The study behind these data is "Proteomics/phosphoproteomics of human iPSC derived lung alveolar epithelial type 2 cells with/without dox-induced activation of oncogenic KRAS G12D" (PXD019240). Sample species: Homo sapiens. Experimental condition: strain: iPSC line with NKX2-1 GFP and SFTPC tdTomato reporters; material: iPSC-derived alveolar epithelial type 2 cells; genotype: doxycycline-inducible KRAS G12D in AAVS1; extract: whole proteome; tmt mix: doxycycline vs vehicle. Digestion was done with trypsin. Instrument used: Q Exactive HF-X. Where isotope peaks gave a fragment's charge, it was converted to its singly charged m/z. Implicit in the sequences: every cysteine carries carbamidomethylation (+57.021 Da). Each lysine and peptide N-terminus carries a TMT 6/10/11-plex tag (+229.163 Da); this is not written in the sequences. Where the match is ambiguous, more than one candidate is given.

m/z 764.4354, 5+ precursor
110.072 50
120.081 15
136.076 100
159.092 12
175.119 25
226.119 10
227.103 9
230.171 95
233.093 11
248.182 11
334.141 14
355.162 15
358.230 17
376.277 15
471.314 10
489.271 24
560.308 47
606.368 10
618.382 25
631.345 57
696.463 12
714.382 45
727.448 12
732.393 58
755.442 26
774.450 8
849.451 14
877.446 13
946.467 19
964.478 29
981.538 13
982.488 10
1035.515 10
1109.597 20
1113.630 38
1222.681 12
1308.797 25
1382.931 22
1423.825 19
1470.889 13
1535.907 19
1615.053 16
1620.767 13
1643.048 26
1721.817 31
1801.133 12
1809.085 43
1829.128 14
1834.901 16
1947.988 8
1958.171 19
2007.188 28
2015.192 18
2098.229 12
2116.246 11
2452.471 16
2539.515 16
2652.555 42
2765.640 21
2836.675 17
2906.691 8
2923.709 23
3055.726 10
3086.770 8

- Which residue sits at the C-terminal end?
  Arginine, written R.

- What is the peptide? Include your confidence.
  GAMAATYSALNSSKPTPQLKPIESSILAQR
Conf.: 0.99

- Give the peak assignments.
  136.076: Y immonium | 175.119: y1 | 226.119: internal-PQ | 230.171: cleaved tag | 358.230: b2 | 489.271: b3 | 560.308: b4 | 631.345: b5 | 696.463: internal-PQLK | 714.382: b6-18 | 732.393: b6 | 774.450: y7 | 877.446: b7-18 | 964.478: b8-18 | 982.488: b8 | 1035.515: b9-18 | 1113.630: y10 | 1470.889: y11 | 1809.085: y14 | 2007.188: y16 | 2652.555: y20 | 2765.640: y21 | 2836.675: y22 | 2906.691: y23-17 | 2923.709: y23 | 3086.770: y24

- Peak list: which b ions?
  b2, b3, b4, b5, b6 and b8.

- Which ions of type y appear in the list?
  y1, y7, y10, y11, y14, y16, y20, y21, y22, y23 and y24.

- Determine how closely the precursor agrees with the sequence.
  The theoretical value, m/z 764.4349, yields a relative error of +0.7 ppm.